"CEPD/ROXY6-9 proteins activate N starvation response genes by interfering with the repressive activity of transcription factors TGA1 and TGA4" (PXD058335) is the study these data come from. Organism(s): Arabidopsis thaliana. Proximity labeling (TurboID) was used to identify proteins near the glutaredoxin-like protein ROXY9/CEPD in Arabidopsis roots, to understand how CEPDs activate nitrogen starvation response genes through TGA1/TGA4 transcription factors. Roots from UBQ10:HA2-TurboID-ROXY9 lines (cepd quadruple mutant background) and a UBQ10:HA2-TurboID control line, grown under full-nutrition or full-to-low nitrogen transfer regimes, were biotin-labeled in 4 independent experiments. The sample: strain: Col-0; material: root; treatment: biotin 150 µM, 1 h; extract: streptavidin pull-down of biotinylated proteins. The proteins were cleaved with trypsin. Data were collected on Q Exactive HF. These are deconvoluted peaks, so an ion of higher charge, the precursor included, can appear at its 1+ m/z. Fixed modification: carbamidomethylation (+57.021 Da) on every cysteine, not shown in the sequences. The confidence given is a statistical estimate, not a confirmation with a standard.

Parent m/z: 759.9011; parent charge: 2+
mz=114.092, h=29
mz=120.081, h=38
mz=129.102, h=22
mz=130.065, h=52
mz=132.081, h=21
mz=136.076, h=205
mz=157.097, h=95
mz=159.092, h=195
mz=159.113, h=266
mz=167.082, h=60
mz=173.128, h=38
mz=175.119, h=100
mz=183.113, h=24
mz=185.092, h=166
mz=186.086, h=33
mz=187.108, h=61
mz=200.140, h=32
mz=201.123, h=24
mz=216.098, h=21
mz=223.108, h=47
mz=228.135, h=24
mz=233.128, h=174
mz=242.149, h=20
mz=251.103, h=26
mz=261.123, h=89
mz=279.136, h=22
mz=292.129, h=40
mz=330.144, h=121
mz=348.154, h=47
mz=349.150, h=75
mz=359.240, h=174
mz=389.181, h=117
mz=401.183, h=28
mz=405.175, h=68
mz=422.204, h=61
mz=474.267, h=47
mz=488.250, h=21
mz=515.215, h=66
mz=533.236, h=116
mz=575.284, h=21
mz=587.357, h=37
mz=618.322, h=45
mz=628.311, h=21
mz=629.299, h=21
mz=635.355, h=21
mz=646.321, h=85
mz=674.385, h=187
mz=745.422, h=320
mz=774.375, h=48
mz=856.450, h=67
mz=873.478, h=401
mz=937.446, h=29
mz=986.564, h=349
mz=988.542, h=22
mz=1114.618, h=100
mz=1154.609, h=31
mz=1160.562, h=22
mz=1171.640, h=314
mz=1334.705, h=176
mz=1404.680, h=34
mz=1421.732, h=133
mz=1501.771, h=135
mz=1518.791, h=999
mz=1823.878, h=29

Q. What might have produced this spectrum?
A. PSYGQLQASLDALR, 99%

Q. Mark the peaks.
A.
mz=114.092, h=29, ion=?
mz=120.081, h=38, ion=?
mz=129.102, h=22, ion=?
mz=130.065, h=52, ion=?
mz=132.081, h=21, ion=?
mz=136.076, h=205, ion=imm Y
mz=157.097, h=95, ion=a2+
mz=159.092, h=195, ion=?
mz=159.113, h=266, ion=?
mz=167.082, h=60, ion=b2-H2O+
mz=173.128, h=38, ion=internal SL-CO
mz=175.119, h=100, ion=y1+
mz=183.113, h=24, ion=internal SL-H2O
mz=185.092, h=166, ion=b2+
mz=186.086, h=33, ion=internal GQ
mz=187.108, h=61, ion=?
mz=200.140, h=32, ion=?
mz=201.123, h=24, ion=internal SL
mz=216.098, h=21, ion=?
mz=223.108, h=47, ion=internal SY-CO
mz=228.135, h=24, ion=?
mz=233.128, h=174, ion=?
mz=242.149, h=20, ion=internal QL
mz=251.103, h=26, ion=internal SY
mz=261.123, h=89, ion=?
mz=279.136, h=22, ion=?
mz=292.129, h=40, ion=?
mz=330.144, h=121, ion=b3-H2O+
mz=348.154, h=47, ion=b3+
mz=349.150, h=75, ion=internal YGQ
mz=359.240, h=174, ion=y3+
mz=389.181, h=117, ion=?
mz=401.183, h=28, ion=?
mz=405.175, h=68, ion=b4+
mz=422.204, h=61, ion=?
mz=474.267, h=47, ion=y4+
mz=488.250, h=21, ion=?
mz=515.215, h=66, ion=b5-H2O+
mz=533.236, h=116, ion=b5+
mz=575.284, h=21, ion=?
mz=587.357, h=37, ion=y5+
mz=618.322, h=45, ion=a6+
mz=628.311, h=21, ion=b6-H2O+
mz=629.299, h=21, ion=b6-NH3+
mz=635.355, h=21, ion=?
mz=646.321, h=85, ion=b6+
mz=674.385, h=187, ion=y6+
mz=745.422, h=320, ion=y7+
mz=774.375, h=48, ion=b7+
mz=856.450, h=67, ion=y8-NH3+
mz=873.478, h=401, ion=y8+
mz=937.446, h=29, ion=?
mz=986.564, h=349, ion=y9+
mz=988.542, h=22, ion=?
mz=1114.618, h=100, ion=y10+
mz=1154.609, h=31, ion=y11-NH3+
mz=1160.562, h=22, ion=b11+
mz=1171.640, h=314, ion=y11+
mz=1334.705, h=176, ion=y12+
mz=1404.680, h=34, ion=?
mz=1421.732, h=133, ion=y13+
mz=1501.771, h=135, ion=?
mz=1518.791, h=999, ion=precursor+
mz=1823.878, h=29, ion=?

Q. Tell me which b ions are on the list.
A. b2, b3, b4, b5, b6, b7 and b11.

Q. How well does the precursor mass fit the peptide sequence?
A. theoretical_mz=759.8992; error=+2.5 ppm.

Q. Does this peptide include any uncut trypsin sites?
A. None were missed.

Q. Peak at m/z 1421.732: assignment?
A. The signal at m/z 1421.732 corresponds to y13+, namely the last 13 residues (SYGQLQASLDALR), charge 1+.